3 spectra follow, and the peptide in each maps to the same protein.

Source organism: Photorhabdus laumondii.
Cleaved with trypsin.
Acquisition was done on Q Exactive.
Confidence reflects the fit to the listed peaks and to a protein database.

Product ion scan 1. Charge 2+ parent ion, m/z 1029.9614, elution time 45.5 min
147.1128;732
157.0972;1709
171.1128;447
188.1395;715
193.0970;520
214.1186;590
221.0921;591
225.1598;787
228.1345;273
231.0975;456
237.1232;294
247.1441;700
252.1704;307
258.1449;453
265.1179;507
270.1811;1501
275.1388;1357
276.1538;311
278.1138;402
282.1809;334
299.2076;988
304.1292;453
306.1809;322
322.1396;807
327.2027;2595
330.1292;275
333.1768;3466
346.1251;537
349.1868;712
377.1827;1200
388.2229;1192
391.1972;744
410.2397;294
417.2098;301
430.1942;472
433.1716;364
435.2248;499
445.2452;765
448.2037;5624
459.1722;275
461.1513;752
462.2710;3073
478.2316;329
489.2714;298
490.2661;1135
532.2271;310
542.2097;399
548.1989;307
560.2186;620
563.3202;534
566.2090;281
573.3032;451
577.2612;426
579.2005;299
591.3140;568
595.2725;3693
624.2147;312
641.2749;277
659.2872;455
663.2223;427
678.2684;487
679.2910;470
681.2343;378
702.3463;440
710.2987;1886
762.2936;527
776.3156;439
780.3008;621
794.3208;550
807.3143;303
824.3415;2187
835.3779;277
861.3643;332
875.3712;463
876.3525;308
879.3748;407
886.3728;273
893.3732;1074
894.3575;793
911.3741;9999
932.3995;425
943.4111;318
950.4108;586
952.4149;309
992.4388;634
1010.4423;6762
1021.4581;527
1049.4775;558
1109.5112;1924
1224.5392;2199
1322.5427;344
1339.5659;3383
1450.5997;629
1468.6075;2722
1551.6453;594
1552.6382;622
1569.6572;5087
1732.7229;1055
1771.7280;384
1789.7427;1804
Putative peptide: GVLGYTEDDVVSNDFN(deam)GEK
Certainty: 0.99
Ion assignments: 911.3741 (y8); 1010.4423 (y9); 448.2037 (y4); 1569.6572 (y14); 595.2725 (y5); 333.1768 (y3); 1339.5659 (y12); 462.2710 (a5); 1468.6075 (y13); 327.2027 (b4); 1224.5392 (y11); 824.3415 (y7); 1109.5112 (y10); 710.2987 (y6); 1789.7427 (y16); 157.0972 (b2); 270.1811 (b3); 490.2661 (b5); 1732.7229 (y15); 299.2076 (a4); 322.1396 (int GYT); 461.1513 (int TEDD); 147.1128 (y1); 992.4388 (y9-H2O); 1450.5997 (y13-H2O); 1552.6382 (y14-NH3); 1551.6453 (y14-H2O); 221.0921 (int GY); 950.4108 (b9); 591.3140 (b6); 1049.4775 (b10); 346.1251 (int TED); 563.3202 (a6); 193.0970 (int GY-CO); 265.1179 (int YT); 435.2248 (int LGYT); 430.1942 (y4-H2O); 231.0975 (int TE); 258.1449 (y2-H2O); 304.1292 (int GYT-H2O); 573.3032 (b6-H2O); 171.1128 (int LG); 702.3463 (b7-H2O); 577.2612 (y5-H2O); 932.3995 (b9-H2O); 1771.7280 (y16-H2O); 1322.5427 (y12-NH3); 943.4111 (y17-NH3 2+); 276.1538 (y2); 252.1704 (b3-H2O); 807.3143 (y7-NH3); 237.1232 (int YT-CO); 835.3779 (b8); 459.1722 (int EDDV); 330.1292 (int DDV); 886.3728 (y16-H2O 2+)

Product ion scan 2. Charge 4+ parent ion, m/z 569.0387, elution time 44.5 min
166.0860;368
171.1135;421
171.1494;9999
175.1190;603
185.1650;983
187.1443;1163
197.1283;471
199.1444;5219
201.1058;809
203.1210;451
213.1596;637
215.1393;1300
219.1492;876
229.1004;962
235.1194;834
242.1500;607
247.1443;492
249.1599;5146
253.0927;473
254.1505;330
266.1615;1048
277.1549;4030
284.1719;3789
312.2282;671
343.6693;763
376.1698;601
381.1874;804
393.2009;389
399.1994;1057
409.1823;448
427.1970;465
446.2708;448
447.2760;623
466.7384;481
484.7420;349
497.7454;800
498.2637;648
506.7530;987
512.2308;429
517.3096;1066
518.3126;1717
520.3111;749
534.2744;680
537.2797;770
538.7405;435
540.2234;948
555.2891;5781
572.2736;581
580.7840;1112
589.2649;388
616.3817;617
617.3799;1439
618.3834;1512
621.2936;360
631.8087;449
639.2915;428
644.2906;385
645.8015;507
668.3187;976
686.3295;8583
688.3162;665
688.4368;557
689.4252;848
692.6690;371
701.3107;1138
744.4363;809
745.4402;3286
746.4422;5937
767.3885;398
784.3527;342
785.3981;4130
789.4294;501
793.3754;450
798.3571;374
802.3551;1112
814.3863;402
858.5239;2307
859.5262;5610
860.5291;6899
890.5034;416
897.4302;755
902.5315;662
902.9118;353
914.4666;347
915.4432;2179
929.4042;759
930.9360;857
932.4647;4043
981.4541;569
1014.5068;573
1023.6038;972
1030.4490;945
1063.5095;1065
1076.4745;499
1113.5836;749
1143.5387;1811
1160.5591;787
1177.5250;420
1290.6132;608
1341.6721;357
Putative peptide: VVLTGPSKDDTPMFVMGVN(deam)HK
Certainty: 0.99
Ion assignments: 171.1494 (a2); 686.3295 (y6); 555.2891 (y5); 199.1444 (b2); 785.3981 (y7); 932.4647 (y8); 284.1719 (y2); 915.4432 (y8-NH3); 1143.5387 (y10-NH3); 215.1393 (int LT); 187.1443 (int LT-CO); 580.7840 (y10 2+); 1063.5095 (y9); 399.1994 (y3); 266.1615 (y2-H2O); 185.1650 (int VL-CO); 229.1004 (int PM); 219.1492 (int FV-CO); 930.9360 (y17 2+); 201.1058 (int PM-CO); 381.1874 (y3-H2O); 1160.5591 (y10); 343.6693 (y6 2+); 1113.5836 (b11); 312.2282 (b3); 498.2637 (y4); 213.1596 (int VL); 376.1698 (int PMF); 572.2736 (y10-NH3 2+); 981.4541 (y18 2+); 247.1443 (int FV); 466.7384 (y8 2+); 253.0927 (int N(deam)H); 197.1283 (int LT-H2O); 409.1823 (int GVN(deam)H); 393.2009 (y7 2+); 644.2906 (int PSKDDT); 1341.6721 (b13)

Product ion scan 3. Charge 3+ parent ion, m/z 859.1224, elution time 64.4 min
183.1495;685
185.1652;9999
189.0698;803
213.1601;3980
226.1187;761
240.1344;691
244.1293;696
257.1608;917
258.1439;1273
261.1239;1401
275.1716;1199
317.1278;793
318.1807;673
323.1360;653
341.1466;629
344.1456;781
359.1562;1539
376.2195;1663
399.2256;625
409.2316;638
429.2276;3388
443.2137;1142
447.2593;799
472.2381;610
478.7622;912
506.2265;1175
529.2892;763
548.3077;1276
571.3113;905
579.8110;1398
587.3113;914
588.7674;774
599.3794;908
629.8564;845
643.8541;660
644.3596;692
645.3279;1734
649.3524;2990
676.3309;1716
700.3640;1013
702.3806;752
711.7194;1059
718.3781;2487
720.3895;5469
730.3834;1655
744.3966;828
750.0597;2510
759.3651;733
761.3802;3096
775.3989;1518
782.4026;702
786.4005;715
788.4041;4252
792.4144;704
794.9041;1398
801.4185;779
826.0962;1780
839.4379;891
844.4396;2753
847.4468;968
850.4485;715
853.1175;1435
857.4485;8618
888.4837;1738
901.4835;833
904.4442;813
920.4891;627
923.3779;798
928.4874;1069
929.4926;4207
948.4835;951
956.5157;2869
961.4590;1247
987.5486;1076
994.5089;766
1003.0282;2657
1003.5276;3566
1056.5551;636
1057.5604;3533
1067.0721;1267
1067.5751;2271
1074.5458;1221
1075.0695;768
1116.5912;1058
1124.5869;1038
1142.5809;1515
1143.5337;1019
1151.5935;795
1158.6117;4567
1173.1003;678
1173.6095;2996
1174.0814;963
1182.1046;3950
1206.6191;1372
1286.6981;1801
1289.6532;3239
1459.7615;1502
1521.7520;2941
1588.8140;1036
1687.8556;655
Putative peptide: VIN(deam)DKFGIVEGLMTTVHATTATQK
Certainty: 0.98
Ion assignments: 185.1652 (a2); 857.4485 (y8); 720.3895 (y7); 1158.6117 (y11); 788.4041 (y22 3+); 929.4926 (y18 2+); 213.1601 (b2); 1182.1046 (y22 2+); 1003.5276 (y19 2+ iso1); 1057.5604 (y10); 429.2276 (y8 2+); 1289.6532 (y12); 1173.6095 (b11); 649.3524 (y6); 956.5157 (y9); 844.4396 (y16 2+); 1003.0282 (y19 2+); 750.0597 (y21 3+); 718.3781 (b6); 1067.5751 (y20 2+ iso1); 1286.6981 (b12); 826.0962 (y23 3+); 888.4837 (b8); 645.3279 (y12 2+); 376.2195 (y3); 730.3834 (y14 2+); 359.1562 (int N(deam)DK); 775.3989 (b7); 1142.5809 (b22-NH3 2+); 1459.7615 (y14); 853.1175 (prec-H2O 3+); 579.8110 (y11 2+); 794.9041 (y15 2+); 1206.6191 (b23-NH3 2+); 548.3077 (y5); 258.1439 (y2-NH3); 1067.0721 (y20 2+); 275.1716 (y2); 506.2265 (int N(deam)DKF); 443.2137 (b4); 987.5486 (b9); 928.4874 (b17 2+); 1116.5912 (b10); 1124.5869 (y21 2+); 1588.8140 (y15); 700.3640 (b6-H2O); 257.1608 (y2-H2O); 587.3113 (b11 2+); 478.7622 (y9 2+); 571.3113 (b5); 839.4379 (y8-H2O); 447.2593 (y4); 344.1456 (int IN(deam)D); 801.4185 (b15-H2O 2+); 994.5089 (y19-NH3 2+); 529.2892 (y10 2+); 702.3806 (y7-H2O); 244.1293 (int DK); 644.3596 (b12 2+ iso1); 1173.1003 (y22-H2O 2+); 318.1807 (int FGI); 643.8541 (b12 2+); 1687.8556 (y16); 920.4891 (y18-H2O 2+); 399.2256 (int GIVE); 472.2381 (int IN(deam)DK)

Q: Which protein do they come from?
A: Glyceraldehyde-3-phosphate dehydrogenase (gapA, A0A6L9JG18).

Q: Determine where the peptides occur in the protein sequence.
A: VVLTGPSKDDTPMFVMGVNHK (117-137), VINDKFGIVEGLMTTVHATTATQK (161-184), GVLGYTEDDVVSNDFNGEK (270-288).

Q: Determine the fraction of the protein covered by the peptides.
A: 19%, that is 64 of 331 residues.